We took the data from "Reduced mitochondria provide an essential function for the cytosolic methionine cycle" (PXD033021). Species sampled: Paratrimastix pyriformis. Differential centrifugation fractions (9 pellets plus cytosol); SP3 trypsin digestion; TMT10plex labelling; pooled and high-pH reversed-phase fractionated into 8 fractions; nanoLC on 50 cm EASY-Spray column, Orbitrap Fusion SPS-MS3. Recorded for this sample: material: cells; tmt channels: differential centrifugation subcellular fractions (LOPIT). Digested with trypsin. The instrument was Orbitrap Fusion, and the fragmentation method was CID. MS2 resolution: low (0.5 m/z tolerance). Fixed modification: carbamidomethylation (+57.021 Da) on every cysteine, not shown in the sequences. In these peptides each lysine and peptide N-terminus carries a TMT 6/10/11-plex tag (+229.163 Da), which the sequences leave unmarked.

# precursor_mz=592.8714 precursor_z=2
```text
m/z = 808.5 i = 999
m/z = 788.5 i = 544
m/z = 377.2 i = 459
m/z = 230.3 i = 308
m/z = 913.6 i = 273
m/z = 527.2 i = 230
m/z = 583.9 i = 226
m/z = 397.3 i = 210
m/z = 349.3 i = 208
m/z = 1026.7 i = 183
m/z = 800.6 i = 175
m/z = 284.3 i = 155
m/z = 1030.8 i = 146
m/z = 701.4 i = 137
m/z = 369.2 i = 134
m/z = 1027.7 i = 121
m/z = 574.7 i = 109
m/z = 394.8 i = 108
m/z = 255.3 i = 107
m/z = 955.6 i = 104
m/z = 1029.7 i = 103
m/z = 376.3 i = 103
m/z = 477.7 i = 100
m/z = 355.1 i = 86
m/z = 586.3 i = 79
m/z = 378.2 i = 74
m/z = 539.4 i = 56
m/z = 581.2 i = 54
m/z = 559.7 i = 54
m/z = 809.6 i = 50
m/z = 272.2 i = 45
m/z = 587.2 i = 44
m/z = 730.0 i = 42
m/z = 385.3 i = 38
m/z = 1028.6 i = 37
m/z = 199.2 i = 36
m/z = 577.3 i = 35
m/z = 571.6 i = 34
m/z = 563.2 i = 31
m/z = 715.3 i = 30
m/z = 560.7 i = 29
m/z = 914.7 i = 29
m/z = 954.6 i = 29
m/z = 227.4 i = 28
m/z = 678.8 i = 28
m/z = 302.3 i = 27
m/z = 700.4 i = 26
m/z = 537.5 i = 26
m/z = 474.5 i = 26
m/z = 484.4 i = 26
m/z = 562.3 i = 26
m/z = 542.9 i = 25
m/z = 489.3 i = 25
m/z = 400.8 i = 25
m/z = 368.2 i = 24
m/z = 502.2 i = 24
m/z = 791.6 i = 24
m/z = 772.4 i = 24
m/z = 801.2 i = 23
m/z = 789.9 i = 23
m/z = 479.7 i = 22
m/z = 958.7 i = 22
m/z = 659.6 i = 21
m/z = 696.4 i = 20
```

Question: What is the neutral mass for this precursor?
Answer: The calculation (m/z − 1.00728) × 2 returns 1183.728 Da.

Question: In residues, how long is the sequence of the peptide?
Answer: Residues: 8.

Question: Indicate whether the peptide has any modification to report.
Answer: None.

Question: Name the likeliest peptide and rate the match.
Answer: FPLNVLPR, 0.99

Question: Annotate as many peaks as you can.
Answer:
- 272.2: y2
- 349.3: a1
- 368.2: y3-NH3
- 377.2: b1
- 378.2: b1 13C
- 385.3: y3
- 484.4: y4
- 583.9: p-H2O^2
- 701.4: b4
- 800.6: b5
- 808.5: y7
- 809.6: y7 13C
- 913.6: b6
- 914.7: b6 13C

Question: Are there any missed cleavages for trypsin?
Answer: No.

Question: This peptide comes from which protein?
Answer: Multidrug resistance-associated protein (PAPYR_4396, A0ABQ8UQM7), residues 352 to 359.

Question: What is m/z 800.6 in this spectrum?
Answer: The peak at m/z 800.6 is the ion b5, which here means the first 5 residues (FPLNV), charge 1+.